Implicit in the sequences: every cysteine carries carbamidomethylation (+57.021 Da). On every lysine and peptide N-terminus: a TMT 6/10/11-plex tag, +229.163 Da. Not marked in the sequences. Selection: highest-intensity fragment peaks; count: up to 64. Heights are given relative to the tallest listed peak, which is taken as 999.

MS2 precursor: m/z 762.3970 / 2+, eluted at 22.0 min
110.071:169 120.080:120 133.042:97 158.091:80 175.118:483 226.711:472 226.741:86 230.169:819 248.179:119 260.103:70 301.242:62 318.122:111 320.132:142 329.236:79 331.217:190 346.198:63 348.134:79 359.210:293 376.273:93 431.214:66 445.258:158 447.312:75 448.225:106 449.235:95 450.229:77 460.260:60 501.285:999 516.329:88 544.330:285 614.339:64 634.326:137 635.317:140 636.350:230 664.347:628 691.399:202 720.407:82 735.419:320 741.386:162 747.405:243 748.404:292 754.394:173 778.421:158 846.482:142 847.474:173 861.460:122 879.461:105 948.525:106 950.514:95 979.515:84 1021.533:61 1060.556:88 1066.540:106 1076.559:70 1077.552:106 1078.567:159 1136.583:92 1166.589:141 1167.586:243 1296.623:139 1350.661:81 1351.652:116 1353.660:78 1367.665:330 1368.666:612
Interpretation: ETSSLVTELCR (0.99)
Modifications: only the fixed ones; Calculated mass: 1522.7864 Da; Mass error: -4.6 ppm; Bonds covered: 7 of 10
What each peak is:
110.071 169 none
120.080 120 none
133.042 97 immonium C(cam)
158.091 80 y1-NH3
175.118 483 y1
226.711 472 none
226.741 86 none
230.169 819 tag ion
248.179 119 none
260.103 70 none
301.242 62 none
318.122 111 y2-NH3
320.132 142 none
329.236 79 none
331.217 190 a1
346.198 63 none
348.134 79 none
359.210 293 b1
376.273 93 none
431.214 66 y3-NH3
445.258 158 none
447.312 75 none
448.225 106 y3
449.235 95 none
450.229 77 none
460.260 60 b2
501.285 999 none
516.329 88 none
544.330 285 none
614.339 64 none
634.326 137 b4
635.317 140 none
636.350 230 none
664.347 628 none
691.399 202 none
720.407 82 none
735.419 320 none
741.386 162 none
747.405 243 b5
748.404 292 none
754.394 173 none
778.421 158 none
846.482 142 b6
847.474 173 none
861.460 122 none
879.461 105 none
948.525 106 none
950.514 95 none
979.515 84 none
1021.533 61 none
1060.556 88 none
1066.540 106 none
1076.559 70 b8
1077.552 106 none
1078.567 159 none
1136.583 92 none
1166.589 141 none
1167.586 243 none
1296.623 139 none
1350.661 81 none
1351.652 116 none
1353.660 78 none
1367.665 330 none
1368.666 612 none

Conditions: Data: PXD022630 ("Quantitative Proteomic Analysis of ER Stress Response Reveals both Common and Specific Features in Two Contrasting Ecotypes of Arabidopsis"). The sample was obtained from Arabidopsis thaliana. Conditions of this sample: material: whole seedlings. Protein cleavage by trypsin. Spectra were recorded on Q Exactive using HCD fragmentation.